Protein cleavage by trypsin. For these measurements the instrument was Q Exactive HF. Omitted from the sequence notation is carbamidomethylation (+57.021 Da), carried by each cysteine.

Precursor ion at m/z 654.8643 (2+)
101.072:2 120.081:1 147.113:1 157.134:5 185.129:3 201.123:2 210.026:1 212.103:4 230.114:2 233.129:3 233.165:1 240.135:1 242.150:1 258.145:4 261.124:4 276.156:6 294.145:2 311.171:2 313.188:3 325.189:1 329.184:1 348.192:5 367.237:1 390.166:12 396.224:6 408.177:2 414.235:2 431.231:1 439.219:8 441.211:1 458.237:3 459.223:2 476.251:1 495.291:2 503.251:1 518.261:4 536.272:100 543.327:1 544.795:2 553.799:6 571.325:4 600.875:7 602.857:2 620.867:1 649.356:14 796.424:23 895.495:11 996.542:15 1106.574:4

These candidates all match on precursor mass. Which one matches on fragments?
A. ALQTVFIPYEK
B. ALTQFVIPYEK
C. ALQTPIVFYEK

Result: A, ALQTVFIPYEK. The counts of b and y ions that match are 11 for A, 8 for B and 8 for C.

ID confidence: 99%
Fragment assignments:
* 101.072 = Imm-Q
* 120.081 = Imm-F
* 147.113 = y(1)
* 157.134 = a(2)
* 185.129 = b(2)
* 201.123 = int TV
* 212.103 = int QT-H2O
* 230.114 = int QT
* 233.129 = int PY-CO
* 242.150 = int LQ
* 258.145 = y(2)-H2O
* 261.124 = int PY
* 276.156 = y(2)
* 311.171 = int QTV-H2O
* 313.188 = b(3)
* 329.184 = int QTV
* 348.192 = int TVF
* 390.166 = int PYE
* 396.224 = b(4)-H2O
* 414.235 = b(4)
* 439.219 = y(3)
* 476.251 = int QTVF
* 495.291 = b(5)-H2O
* 503.251 = int IPYE
* 518.261 = y(4)-H2O
* 536.272 = y(4)
* 553.799 = y(9)-H2O++
* 649.356 = y(5)
* 796.424 = y(6)
* 895.495 = y(7)
* 996.542 = y(8)